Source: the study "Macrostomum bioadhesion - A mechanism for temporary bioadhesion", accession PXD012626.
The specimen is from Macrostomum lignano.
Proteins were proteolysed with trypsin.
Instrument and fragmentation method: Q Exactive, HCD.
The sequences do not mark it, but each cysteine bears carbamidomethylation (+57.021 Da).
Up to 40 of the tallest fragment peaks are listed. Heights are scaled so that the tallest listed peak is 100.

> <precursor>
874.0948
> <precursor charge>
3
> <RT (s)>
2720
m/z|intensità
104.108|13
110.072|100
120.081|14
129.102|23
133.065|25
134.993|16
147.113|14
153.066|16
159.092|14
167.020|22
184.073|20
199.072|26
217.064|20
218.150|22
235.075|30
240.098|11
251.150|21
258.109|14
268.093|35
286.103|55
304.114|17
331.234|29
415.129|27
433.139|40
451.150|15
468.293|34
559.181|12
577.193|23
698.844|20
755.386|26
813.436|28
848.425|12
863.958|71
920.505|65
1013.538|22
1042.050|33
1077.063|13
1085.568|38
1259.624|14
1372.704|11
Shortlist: {"[Acetyl]-SSSM[Oxidation]SGWLTSSNISGREDLVHIAK": "90%"}
PTMs: acetylation on the N-terminus and oxidation on M4; Elemental formula: C110H178N32O40S; Matched intensity: 71%; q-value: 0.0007; Measured neutral mass: 2619.263 Da
Assigned peaks: 147.11 is y1 +K, 218.15 is y2 +A, 331.23 is y3 +I, 468.29 is y4 +H, 813.44 is y15 2+, 863.96 is y16 2+ +T, 920.51 is y17 2+ +L, 1013.54 is y18 2+ +W, 1042.05 is y19 2+ +G, 1085.57 is y20 2+ +S, 304.11 is b3 +[Acetyl]-SSS, 451.15 is b4 +M[Oxidation], 129.10 is y1-H2O, 1077.06 is y20-NH3 2+, 199.07 is b2-H2O, 286.10 is b3-H2O, 433.14 is b4-H2O, 577.19 is b6-H2O, 217.06 is int. SM[Oxidation]-H2O, 235.08 is int. SM[Oxidation], 251.15 is int. HI, 110.07 is H immonium, 159.09 is W immonium